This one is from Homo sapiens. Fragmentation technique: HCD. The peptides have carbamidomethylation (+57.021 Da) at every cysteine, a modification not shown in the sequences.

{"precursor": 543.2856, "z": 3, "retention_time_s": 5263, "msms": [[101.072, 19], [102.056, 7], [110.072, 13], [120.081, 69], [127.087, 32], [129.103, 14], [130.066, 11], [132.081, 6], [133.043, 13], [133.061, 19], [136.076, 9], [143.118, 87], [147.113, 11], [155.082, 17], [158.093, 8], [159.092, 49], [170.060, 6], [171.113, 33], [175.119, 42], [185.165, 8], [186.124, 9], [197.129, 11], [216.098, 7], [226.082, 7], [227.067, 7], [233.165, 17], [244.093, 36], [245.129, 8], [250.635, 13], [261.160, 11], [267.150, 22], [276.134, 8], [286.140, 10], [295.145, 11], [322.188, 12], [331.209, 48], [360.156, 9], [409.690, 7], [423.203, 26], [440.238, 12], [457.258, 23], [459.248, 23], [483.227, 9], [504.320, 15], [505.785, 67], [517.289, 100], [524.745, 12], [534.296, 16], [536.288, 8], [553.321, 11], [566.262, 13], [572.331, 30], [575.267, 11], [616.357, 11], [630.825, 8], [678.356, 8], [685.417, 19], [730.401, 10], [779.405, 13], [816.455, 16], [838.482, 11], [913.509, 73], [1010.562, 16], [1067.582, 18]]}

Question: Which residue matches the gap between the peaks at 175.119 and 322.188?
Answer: Gap 147.069: phenylalanine (F), residue mass 147.068.

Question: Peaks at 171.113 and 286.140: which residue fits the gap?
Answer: Difference 115.027, in line with aspartate (D) (residue mass 115.027).

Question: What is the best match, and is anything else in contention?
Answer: GIDQFGPPMIIHFR [0.99]

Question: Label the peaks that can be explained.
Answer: a2 = 143.118 | y7 = 913.509 | imm F = 120.081 | y8^2 = 505.785 | y1 = 175.119 | int DQ = 244.093 | b2 = 171.113 | int GP-CO = 127.087 | y4 = 572.331 | y7^2 = 457.258 | y3 = 459.248 | imm Q = 101.072 | y5 = 685.417 | y9 = 1067.582 | int GP = 155.082 | y8 = 1010.562 | y6 = 816.455 | y9^2 = 534.296 | imm H = 110.072 | y2 = 322.188 | b3 = 286.140 | int QF = 276.134 | y1-NH3 = 158.093 | int DQ-CO = 216.098

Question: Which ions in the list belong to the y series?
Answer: y1, y2, y3, y4, y5, y6, y7, y8 and y9.

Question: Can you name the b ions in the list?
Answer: b2 and b3.

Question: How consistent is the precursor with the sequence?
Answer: Compared with the calculated m/z (543.2853), the error amounts to +0.6 ppm.